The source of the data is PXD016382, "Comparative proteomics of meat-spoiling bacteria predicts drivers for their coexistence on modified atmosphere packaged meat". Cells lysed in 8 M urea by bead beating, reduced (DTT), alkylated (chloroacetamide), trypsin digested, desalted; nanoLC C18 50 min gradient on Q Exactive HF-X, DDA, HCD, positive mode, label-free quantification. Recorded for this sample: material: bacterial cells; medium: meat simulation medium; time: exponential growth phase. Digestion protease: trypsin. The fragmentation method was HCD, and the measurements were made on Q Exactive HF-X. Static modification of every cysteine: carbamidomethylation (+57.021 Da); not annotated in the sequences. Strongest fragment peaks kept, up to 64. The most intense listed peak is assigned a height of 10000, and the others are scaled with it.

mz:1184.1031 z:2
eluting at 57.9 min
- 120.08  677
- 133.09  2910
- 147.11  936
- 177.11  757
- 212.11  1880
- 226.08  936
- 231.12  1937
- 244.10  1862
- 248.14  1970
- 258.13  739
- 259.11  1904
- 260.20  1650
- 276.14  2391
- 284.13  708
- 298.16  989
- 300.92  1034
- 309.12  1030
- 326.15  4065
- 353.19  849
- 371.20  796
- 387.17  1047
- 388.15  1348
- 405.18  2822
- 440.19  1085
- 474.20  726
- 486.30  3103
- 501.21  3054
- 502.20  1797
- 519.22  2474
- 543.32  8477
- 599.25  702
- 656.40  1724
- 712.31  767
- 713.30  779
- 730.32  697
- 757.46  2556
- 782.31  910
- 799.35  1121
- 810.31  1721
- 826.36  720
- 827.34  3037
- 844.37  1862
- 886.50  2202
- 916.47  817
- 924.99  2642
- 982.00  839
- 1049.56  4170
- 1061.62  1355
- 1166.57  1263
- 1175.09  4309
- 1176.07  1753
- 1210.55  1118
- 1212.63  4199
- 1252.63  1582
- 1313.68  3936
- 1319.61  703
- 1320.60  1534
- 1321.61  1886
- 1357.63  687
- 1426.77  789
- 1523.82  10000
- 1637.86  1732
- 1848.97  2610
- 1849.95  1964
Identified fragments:
  147.11 y1 +K
  260.20 y2 +I
  486.30 y4 +PE
  543.32 y5 +G
  656.40 y6 +L
  757.46 y7 +T
  886.50 y8 +E
  1049.56 y9 +Y
  1212.63 y10 +Y
  1313.68 y11 +T
  1426.77 y12 +L
  1523.82 y13 +P
  1637.86 y14 +N
  1848.97 y16 +PN
  924.99 y16^2+
  982.00 y17^2+ +N
  276.14 b2 +QF
  405.18 b3 +E
  519.22 b4 +N
  730.32 b6 +PN
  844.37 b7 +N
  916.47 y16-NH3^2+
  258.13 b2-H2O
  259.11 b2-NH3
  387.17 b3-H2O
  388.15 b3-NH3
  501.21 b4-H2O
  502.20 b4-NH3
  599.25 b5-NH3
  712.31 b6-H2O
  713.30 b6-NH3
  826.36 b7-H2O
  827.34 b7-NH3
  248.14 a2
  1175.09 prec-H2O^2+
  212.11 int(NP)
  226.08 int(EN-H2O)
  244.10 int(EN)
  284.13 int(GPE)
  326.15 int(NPN)
  440.19 int(NPNN)
  120.08 immonium F
Peptide call: QFENPNNPLTYYETLGPEIK
How sure: 90%
Other contenders: none in contention
Modified residues: none
Formula: C108H159N25O35
Monoisotopic mass: 2366.1430 Da
Share of listed intensity explained: 77%
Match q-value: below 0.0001
Measured neutral mass: 2366.192 Da